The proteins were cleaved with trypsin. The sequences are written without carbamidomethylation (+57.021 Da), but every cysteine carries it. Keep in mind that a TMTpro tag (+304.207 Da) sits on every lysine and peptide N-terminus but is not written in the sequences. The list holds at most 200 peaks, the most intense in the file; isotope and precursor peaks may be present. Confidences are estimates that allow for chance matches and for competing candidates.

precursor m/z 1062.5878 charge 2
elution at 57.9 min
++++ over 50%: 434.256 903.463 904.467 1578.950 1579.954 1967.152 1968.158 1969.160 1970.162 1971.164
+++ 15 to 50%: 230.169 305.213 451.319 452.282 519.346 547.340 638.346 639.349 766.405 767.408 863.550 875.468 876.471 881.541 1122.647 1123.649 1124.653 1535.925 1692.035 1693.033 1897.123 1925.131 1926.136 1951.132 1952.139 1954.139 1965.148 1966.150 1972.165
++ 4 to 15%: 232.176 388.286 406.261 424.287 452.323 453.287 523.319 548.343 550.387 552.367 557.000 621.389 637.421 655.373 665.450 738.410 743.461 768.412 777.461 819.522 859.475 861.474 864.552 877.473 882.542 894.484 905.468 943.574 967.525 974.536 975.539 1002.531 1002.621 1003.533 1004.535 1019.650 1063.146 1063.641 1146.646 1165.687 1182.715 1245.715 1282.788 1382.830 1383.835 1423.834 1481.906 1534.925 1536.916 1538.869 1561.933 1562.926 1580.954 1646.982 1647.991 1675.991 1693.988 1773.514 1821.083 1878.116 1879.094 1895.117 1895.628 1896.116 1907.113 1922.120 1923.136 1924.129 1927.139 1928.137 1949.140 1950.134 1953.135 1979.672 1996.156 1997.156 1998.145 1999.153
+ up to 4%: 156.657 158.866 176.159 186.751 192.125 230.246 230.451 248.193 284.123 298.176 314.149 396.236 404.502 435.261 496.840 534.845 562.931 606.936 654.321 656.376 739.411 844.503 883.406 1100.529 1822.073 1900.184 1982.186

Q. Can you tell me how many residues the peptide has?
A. Peptide length = 14 residues.

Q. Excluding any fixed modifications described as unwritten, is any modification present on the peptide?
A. No, none.

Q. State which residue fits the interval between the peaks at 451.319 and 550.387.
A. The step is 99.068; valine (V) has residue mass 99.068 and matches it.

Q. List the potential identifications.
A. FADQHVPGSPFSVK (almost certain)

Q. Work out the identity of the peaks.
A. 451.319 -> y1, 550.387 -> y2, 637.421 -> y3, 881.541 -> y5, 1122.647 -> y8, 452.282 -> b1, 523.319 -> b2, 638.346 -> b3, 766.405 -> b4, 903.463 -> b5, 1002.531 -> b6, 424.287 -> a1, 738.410 -> a4, 875.468 -> a5, 974.536 -> a6, 305.213 -> tag ion, 452.323 -> y1 isotope, 453.287 -> b1 isotope, 639.349 -> b3 isotope, 739.411 -> a4 isotope, 767.408 -> b4 isotope, 768.412 -> b4 2nd isotope, 876.471 -> a5 isotope, 877.473 -> a5 2nd isotope, 882.542 -> y5 isotope, 904.467 -> b5 isotope, 905.468 -> b5 2nd isotope, 1003.533 -> b6 isotope, 1004.535 -> b6 2nd isotope

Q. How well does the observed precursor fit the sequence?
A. Error -2.4 ppm vs. calculated m/z 1062.5903.

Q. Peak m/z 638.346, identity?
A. m/z: 638.346 | Ion: b3 | Description: the first 3 residues (FAD), charge 1+

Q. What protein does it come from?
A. Filamin-A (FLNA, P21333), residues 2120 to 2133.